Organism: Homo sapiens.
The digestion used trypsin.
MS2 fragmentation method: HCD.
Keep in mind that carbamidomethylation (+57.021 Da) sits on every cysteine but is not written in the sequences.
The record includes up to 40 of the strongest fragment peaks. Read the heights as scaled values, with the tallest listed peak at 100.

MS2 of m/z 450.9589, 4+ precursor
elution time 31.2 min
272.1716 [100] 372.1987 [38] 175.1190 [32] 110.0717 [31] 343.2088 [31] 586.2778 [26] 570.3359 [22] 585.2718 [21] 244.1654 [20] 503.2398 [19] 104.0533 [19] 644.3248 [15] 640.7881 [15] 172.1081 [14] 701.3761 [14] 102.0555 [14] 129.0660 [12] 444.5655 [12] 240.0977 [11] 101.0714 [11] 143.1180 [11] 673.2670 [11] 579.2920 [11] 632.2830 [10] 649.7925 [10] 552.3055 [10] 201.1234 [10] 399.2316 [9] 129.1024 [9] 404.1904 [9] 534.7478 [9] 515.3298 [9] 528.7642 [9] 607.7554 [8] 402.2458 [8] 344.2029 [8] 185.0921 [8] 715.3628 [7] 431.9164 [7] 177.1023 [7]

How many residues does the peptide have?
17 amino acid residues.

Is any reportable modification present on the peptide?
Nope.

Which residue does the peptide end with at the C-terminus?
The residue is arginine (R).

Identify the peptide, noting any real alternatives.
RGGTMETDDHMGGIPAR, firm

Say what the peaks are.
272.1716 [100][?] 372.1987 [38][b4] 175.1190 [32][y1] 110.0717 [31][immonium H] 343.2088 [31][y3] 586.2778 [26][?] 570.3359 [22][y6] 585.2718 [21][y11 2+] 244.1654 [20][?] 503.2398 [19][b5] 104.0533 [19][immonium M] 644.3248 [15][?] 640.7881 [15][y12-H2O 2+] 172.1081 [14][y3 2+] 701.3761 [14][y7] 102.0555 [14][immonium E] 129.0660 [12][?] 444.5655 [12][?] 240.0977 [11][?] 101.0714 [11][?] 143.1180 [11][?] 673.2670 [11][b13 2+] 579.2920 [11][?] 632.2830 [10][b6] 649.7925 [10][y12 2+] 552.3055 [10][?] 201.1234 [10][?] 399.2316 [9][?] 129.1024 [9][?] 404.1904 [9][?] 534.7478 [9][y10 2+] 515.3298 [9][?] 528.7642 [9][?] 607.7554 [8][?] 402.2458 [8][?] 344.2029 [8][a4] 185.0921 [8][?] 715.3628 [7][?] 431.9164 [7][?] 177.1023 [7][?]

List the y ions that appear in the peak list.
y1, y3, y6, y7, y10, y11 and y12.